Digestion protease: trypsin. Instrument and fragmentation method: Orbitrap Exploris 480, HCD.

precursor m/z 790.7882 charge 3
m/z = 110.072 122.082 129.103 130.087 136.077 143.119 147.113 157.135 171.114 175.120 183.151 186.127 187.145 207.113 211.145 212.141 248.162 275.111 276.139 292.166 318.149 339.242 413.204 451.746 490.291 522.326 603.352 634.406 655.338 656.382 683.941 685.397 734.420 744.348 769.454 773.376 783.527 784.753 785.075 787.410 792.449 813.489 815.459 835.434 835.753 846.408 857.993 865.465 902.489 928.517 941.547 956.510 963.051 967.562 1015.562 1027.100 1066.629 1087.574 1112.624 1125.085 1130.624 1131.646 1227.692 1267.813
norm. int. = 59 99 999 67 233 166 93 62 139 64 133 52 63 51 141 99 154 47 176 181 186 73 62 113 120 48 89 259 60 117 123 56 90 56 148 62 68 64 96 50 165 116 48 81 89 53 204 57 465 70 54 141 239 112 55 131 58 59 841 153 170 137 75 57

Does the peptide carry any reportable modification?
Yes, it has oxidation on M3.

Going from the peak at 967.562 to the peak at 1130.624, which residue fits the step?
Gap: 163.062 | Match: tyrosine (Y) | Residue mass: 163.063

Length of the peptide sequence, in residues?
21 residues in total.

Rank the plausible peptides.
- AVM[+15.9949]KPIPTLYKPLPTVDLETK: secure, 99%

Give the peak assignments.
y1 +K 147.113; y2 +T 248.162; y4 +LE 490.291; y8 902.489; y8^2+ 451.746; y9 +L 1015.562; y10 +P 1112.624; y15^2+ 857.993; y17^2+ +PI 963.051; y18^2+ +K 1027.100; b2 +AV 171.114; b3 +M[+15.9949] 318.149; b6 +KPI 656.382; b9 +PTL 967.562; b10 +Y 1130.624; y1-18 129.103; y1-17 130.087; y7-18 787.410; b10-64 1066.629; a2 143.119; precursor-64^3+ 769.454; int(PI-28) 183.151; int(PI) 211.145; int(M[+15.9949]K) 276.139; int(YK) 292.166; int(KPI) 339.242; int(PTVD) 413.204; int(PTLYK) 603.352; int(PIPTLY) 685.397; Imm-Y 136.077

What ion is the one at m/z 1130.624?
You are looking at b10 at m/z 1130.624, which corresponds to the first 10 residues (AVMKPIPTLY), charge 1+.

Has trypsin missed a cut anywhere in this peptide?
No missed sites.

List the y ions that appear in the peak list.
y1, y2, y4, y8, y9, y10, y15, y17 and y18.

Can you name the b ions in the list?
b2, b3, b6, b9 and b10.